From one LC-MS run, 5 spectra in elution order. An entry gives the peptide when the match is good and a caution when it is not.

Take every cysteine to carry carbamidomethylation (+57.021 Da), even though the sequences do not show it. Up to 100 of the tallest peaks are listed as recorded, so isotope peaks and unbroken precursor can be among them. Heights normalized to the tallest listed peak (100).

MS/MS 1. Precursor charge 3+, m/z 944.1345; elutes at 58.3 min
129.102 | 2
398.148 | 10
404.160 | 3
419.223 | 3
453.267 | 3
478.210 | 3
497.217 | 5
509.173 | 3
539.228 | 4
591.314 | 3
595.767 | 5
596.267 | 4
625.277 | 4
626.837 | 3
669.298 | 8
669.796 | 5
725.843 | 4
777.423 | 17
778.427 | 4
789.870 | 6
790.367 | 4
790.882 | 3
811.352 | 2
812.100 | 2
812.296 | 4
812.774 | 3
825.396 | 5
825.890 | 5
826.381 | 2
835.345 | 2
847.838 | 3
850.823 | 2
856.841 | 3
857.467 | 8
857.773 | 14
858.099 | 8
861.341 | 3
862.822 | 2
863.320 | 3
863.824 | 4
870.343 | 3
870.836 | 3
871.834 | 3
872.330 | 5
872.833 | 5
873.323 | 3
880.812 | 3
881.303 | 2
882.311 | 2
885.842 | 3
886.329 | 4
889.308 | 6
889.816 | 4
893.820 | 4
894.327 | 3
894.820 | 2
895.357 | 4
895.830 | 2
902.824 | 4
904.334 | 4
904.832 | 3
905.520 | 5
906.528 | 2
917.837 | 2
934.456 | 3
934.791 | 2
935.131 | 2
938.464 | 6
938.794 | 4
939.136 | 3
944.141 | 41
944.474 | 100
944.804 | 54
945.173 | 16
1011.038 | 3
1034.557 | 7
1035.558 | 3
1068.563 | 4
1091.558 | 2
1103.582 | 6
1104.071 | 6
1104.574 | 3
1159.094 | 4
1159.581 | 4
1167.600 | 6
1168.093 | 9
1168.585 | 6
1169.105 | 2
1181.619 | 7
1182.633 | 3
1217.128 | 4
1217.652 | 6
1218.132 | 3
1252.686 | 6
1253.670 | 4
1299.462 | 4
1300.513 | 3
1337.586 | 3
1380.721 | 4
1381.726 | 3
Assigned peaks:
| m/z | ion |
|---|---|
| 777.42 | y6 |
| 905.52 | y7 +K |
| 453.27 | y7^2 |
| 1034.56 | y8 +E |
| 1181.62 | y9 +F |
| 591.31 | y9^2 |
| 1252.69 | y10 +A |
| 626.84 | y10^2 |
| 1380.72 | y11 +Q |
| 1103.58 | y18^2 |
| 1167.60 | y19^2 +Q |
| 1217.13 | y20^2 +V |
| 398.15 | b3 +MEH |
| 497.22 | b4 +V |
| 625.28 | b5 +Q |
| 811.35 | b7 +AD |
| 539.23 | b9^2 +HE |
| 595.77 | b10^2 +L |
| 1337.59 | b11 +F |
| 669.30 | b11^2 |
| 725.84 | b12^2 +L |
| 789.87 | b13^2 +Q |
| 825.40 | b14^2 +A |
| 1159.09 | y19-17^2 |
| 938.46 | parent-17^3 |
| 944.14 | parent^3 |
| 596.27 | b10^2 M+1 |
| 669.80 | b11^2 M+1 |
| 778.43 | y6 M+1 |
| 790.37 | b13^2 M+1 |
| 825.89 | b14^2 M+1 |
| 906.53 | y7 M+1 |
| 938.79 | parent-17^3 M+1 |
| 939.14 | parent-17^3 M+2 |
| 944.47 | parent^3 M+1 |
| 944.80 | parent^3 M+2 |
| 1035.56 | y8 M+1 |
| 1168.09 | y19^2 M+1 |
| 1168.59 | y19^2 M+2 |
| 1381.73 | y11 M+1 |
Best match: MEHVQADHELFLQAFEKPTQIYR
Chance of being right: 99%
Modifications: none | Mass error: -3.2 ppm | Protein: Polycomb protein SUZ12 (SUZ12, Q15022) | Taxon: Homo sapiens | Precursor neutral mass: 2829.382 Da | Residues the ladder does not order: M1-H3, A6-D7, H8-E9, P18-R23

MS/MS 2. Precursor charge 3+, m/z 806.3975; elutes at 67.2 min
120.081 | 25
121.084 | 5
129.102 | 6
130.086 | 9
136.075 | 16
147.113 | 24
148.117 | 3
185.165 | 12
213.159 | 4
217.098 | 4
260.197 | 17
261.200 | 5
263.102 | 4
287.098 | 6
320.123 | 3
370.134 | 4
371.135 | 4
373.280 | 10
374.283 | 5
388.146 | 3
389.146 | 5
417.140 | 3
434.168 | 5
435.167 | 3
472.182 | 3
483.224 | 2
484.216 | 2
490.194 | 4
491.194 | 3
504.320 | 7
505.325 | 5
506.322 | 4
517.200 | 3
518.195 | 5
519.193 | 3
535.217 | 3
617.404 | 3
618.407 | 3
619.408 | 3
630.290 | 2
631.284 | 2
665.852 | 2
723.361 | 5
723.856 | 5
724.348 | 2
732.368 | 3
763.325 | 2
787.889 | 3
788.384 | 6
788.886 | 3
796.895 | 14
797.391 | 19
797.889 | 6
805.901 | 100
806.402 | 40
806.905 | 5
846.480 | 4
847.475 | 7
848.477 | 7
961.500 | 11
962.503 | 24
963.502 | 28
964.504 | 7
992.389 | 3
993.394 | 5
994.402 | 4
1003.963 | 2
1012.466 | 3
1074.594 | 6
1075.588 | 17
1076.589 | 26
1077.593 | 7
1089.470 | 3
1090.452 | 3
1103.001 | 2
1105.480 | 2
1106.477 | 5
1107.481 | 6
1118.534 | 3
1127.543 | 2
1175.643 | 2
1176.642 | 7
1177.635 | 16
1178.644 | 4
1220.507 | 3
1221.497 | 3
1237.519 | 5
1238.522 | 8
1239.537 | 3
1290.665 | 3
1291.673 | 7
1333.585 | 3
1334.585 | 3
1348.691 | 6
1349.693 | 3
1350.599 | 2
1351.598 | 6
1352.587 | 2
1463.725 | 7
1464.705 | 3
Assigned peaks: none made
Best match: no confident match
Precursor neutral mass: 2416.171 Da

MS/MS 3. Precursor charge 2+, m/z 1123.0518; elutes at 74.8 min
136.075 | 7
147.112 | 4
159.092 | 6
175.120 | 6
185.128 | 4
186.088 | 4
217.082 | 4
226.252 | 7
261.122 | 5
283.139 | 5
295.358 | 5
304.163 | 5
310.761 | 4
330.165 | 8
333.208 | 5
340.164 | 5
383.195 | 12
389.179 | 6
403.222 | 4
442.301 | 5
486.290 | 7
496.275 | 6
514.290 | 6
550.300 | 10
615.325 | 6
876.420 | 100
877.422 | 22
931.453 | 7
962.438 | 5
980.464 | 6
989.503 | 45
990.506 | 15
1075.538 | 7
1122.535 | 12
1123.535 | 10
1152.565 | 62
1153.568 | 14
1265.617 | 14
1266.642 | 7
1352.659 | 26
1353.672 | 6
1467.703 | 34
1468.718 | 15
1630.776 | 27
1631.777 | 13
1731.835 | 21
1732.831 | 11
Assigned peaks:
| m/z | ion |
|---|---|
| 175.12 | y1 +R |
| 304.16 | y2 +E |
| 550.30 | y4 +FV |
| 876.42 | y7 +PND |
| 989.50 | y8 +L |
| 1152.57 | y9 +Y |
| 1352.66 | y11 +SL |
| 1467.70 | y12 +D |
| 1630.78 | y13 +Y |
| 1731.84 | y14 +T |
| 185.13 | b2 +AL |
| 514.29 | b5 +SEL |
| 615.33 | b6 +T |
| 980.46 | b9 +YDS |
| 383.20 | b4-18 |
| 496.28 | b5-18 |
| 962.44 | b9-18 |
| 1075.54 | b10-18 |
| 486.29 | a5 |
| 217.08 | int SE |
| 330.17 | int LSE |
| 136.08 | imm(Y) |
| 877.42 | y7 M+1 |
| 990.51 | y8 M+1 |
| 1153.57 | y9 M+1 |
| 1353.67 | y11 M+1 |
| 1468.72 | y12 M+1 |
| 1631.78 | y13 M+1 |
| 1732.83 | y14 M+1 |
Best match: ALSELTYDSLYLPNDFVER
Chance of being right: 99%
Modifications: none | Mass error: -2.7 ppm | Protein: Arachidonate 12-lipoxygenase, 12R-type (ALOX12B, O75342) | Taxon: Homo sapiens | Precursor neutral mass: 2244.089 Da | Residues the ladder does not order: A1-L2, S3-L5, P13-D15, F16-V17

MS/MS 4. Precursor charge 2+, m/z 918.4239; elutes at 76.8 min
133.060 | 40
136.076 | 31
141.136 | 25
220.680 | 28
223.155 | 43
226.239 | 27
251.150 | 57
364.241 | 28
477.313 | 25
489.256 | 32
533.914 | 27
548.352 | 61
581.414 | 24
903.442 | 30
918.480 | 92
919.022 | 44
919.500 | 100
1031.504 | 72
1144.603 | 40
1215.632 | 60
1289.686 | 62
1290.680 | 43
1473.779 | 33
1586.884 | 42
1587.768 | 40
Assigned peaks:
| m/z | ion |
|---|---|
| 489.26 | y3 +QWR |
| 903.44 | y6 +DLW |
| 1031.50 | y7 +Q |
| 1144.60 | y8 +I |
| 1215.63 | y9 +A |
| 1587.77 | y12 +DQE |
Best match: M[Oxidation]TDQEAIQDLWQWR
Chance of being right: 90%
Modifications: oxidation on M1 | Mass error: +1.3 ppm | Protein: Nucleophosmin (NPM1, P06748) | Taxon: Homo sapiens | Precursor neutral mass: 1834.833 Da | Residues the ladder does not order: M1-T2, D3-E5, D9-W11, Q12-R14

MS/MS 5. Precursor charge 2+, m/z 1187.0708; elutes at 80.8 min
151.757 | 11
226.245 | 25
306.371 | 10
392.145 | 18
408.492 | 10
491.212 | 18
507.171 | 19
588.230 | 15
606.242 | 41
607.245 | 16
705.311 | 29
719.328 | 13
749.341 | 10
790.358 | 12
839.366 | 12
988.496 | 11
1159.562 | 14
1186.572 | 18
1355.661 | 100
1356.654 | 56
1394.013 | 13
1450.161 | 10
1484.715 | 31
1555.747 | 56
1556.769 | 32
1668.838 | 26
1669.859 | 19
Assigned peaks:
| m/z | ion |
|---|---|
| 1159.56 | y10 |
| 1355.66 | y12 +PV |
| 1484.72 | y13 +E |
| 1555.75 | y14 +A |
| 1668.84 | y15 +I |
| 491.21 | b4 |
| 606.24 | b5 +D |
| 705.31 | b6 +V |
| 588.23 | b5-18 |
| 392.15 | int DFE |
| 507.17 | int DFED |
| 607.25 | b5 M+1 |
| 1356.65 | y12 M+1 |
Best match: VDFEDVIAEPVGTYSFDGVWK
Chance of being right: 90%
Modifications: none | Mass error: +2.4 ppm | Protein: Caveolin-3 (CAV3, P56539) | Taxon: Homo sapiens | Precursor neutral mass: 2372.127 Da | Residues the ladder does not order: V1-E4, P10-V11, G12-K21

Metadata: Sampled organism(s): Homo sapiens. Recorded for this sample: strain: HUVEC; material: endothelial cell lysate; extract: EZH2 immunoprecipitate. Proteolysis: trypsin. Acquired on Orbitrap Exploris 240 with HCD.